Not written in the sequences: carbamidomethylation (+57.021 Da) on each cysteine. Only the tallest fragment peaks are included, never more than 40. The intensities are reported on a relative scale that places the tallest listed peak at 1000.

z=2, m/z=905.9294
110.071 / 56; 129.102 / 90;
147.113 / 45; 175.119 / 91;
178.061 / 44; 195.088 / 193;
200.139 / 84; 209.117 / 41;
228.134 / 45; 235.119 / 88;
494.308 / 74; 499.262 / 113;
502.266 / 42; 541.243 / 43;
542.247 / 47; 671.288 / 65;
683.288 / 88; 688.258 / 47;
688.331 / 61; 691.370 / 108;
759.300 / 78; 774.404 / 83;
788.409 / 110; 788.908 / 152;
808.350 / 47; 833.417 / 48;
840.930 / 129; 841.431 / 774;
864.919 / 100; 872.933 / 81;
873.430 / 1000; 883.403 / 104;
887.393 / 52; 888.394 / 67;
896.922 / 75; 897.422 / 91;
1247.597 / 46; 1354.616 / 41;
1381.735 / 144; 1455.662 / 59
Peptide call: NIQTDNNKSIGCFGSR
Confidence: 0.90
Modifications: only the fixed ones
Elemental formula: C73H119N25O27S
Precursor error: +0.8 ppm
Share of listed intensity explained: 14%
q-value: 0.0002
Organism: Homo sapiens
Precursor neutral mass: 1809.844 Da
Stretches of unproven order: N1-I2, D5-K8, S9-I10, G11-S15
Peak labels: y1 175.119, a2 200.139, b2 228.134, y6 683.288, y8 883.403, parent-18(2+) 896.922, parent-17(2+) 897.422, y12 1354.616, y13 1455.662

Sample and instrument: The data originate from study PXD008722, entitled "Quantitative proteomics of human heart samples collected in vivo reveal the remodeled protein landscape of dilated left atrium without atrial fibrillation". Sample from Homo sapiens. Sample conditions: material: right atrium biopsy; clinical group: mitral valve regurgitation; fraction: 10. The protein sample was treated with trypsin for digestion. Instrument and fragmentation method: Q Exactive, HCD.